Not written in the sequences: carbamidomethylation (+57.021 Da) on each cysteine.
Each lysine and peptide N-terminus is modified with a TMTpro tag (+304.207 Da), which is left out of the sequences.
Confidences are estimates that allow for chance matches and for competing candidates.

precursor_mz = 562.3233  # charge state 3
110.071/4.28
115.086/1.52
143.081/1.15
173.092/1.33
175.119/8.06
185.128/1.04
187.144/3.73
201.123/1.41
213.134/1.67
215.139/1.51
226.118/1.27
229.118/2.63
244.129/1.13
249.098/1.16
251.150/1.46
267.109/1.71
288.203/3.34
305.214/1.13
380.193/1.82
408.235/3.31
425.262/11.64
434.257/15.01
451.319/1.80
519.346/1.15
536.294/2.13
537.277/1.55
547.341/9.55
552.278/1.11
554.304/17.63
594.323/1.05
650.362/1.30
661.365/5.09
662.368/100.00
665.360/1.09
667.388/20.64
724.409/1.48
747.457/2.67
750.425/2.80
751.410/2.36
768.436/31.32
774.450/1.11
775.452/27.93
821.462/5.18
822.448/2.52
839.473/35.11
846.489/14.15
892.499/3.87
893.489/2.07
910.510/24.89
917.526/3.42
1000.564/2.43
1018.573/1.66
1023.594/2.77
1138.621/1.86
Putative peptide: EIDIAATLEHLR
Estimated confidence: very high
Modified residues: only the fixed ones
Monoisotopic mass: 1683.9480 Da
Precursor error: +0.0 ppm
Explained intensity: 97%
Bonds covered: 11 of 11
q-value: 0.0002
Protein: Receptor-type tyrosine-protein phosphatase N2 (Ptprn2, Q63475)
Fragment ions:
- y1, 175.119
- y2, 288.203
- y3, 425.262
- y3 2+, 213.134
- y4, 554.304
- y5, 667.388
- y6, 768.436
- y7, 839.473
- y8, 910.510
- y9, 1023.594
- y10, 1138.621
- b1, 434.257
- b2, 547.341
- b3, 662.368
- b4, 775.452
- b5, 846.489
- b6, 917.526
- b7, 1018.573
- y3-NH3, 408.235
- y4-H2O, 536.294
- y4-NH3, 537.277
- y5-NH3, 650.362
- y6-H2O, 750.425
- y6-NH3, 751.410
- y7-H2O, 821.462
- y7-NH3, 822.448
- y8-H2O, 892.499
- y8-NH3, 893.489
- b7-H2O, 1000.564
- a2, 519.346
- a4, 747.457
- internal-AA-CO, 115.086
- internal-AA, 143.081
- internal-AT, 173.092
- internal-IA, 185.128
- internal-TL-CO, 187.144
- internal-ID-CO, 201.123
- internal-TL, 215.139
- internal-AAT-H2O, 226.118
- internal-ID, 229.118
- internal-AAT, 244.129
- internal-EH-H2O, 249.098
- internal-HL, 251.150
- internal-EH, 267.109
- internal-LEH, 380.193
- immonium H, 110.071
- cleaved tag, 305.214

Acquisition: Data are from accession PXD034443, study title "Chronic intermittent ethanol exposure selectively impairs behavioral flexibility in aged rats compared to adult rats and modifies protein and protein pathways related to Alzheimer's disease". The analysed material came from Rattus norvegicus. Recorded for this sample: material: hippocampus; time: aged (70 weeks old at start); tmt mix: ethanol gavage and water gavage rats; fraction: 1. Protease for the digest: trypsin. The spectra were recorded on Q Exactive HF.